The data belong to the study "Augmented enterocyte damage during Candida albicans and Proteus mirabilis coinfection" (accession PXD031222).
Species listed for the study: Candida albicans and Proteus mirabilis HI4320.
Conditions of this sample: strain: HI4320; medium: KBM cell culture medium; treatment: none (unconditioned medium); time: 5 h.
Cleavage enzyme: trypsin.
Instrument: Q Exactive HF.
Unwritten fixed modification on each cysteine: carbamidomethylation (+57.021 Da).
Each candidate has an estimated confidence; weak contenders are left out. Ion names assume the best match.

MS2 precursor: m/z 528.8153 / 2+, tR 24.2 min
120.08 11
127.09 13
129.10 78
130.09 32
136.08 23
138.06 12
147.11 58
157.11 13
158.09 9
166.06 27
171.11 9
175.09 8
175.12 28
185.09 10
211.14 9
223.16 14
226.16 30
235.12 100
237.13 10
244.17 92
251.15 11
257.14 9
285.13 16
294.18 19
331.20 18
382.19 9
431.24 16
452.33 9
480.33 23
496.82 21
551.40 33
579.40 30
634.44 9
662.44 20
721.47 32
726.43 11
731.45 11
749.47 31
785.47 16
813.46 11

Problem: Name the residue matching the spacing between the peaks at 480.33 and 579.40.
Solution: Observed difference: 99.07. Matching residue: valine (V). Residue mass: 99.07.

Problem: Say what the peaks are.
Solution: {"y(1)-H2O+": 129.10, "y(1)-NH3+": 130.09, "y(1)+": 147.11, "y(2)-H2O+": 226.16, "b(2)-NH3+": 237.13, "y(2)+": 244.17, "y(3)+": 331.20, "a(4)+": 452.33, "b(4)+": 480.33, "p-CH4SO++": 496.82, "a(5)+": 551.40, "b(5)+": 579.40, "b(6)-CH4SO+": 662.44, "b(6)+": 726.43, "b(7)-CH4SO+": 749.47, "y(7)-H2O+": 785.47, "b(7)+": 813.46}

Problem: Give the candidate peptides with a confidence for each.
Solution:
- RPLIVM[+15.9949]SPK - very high

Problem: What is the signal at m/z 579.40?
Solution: The ion at m/z 579.40 is b(5)+, corresponding to the first 5 residues (RPLIV), charge 1+.

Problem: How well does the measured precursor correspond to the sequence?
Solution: Compared with the calculated m/z (528.8153), the error amounts to -0.1 ppm.

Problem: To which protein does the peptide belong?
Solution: 2-oxoglutarate dehydrogenase E1 component (sucA, B4ESQ9, Proteus mirabilis), residues 772 to 780.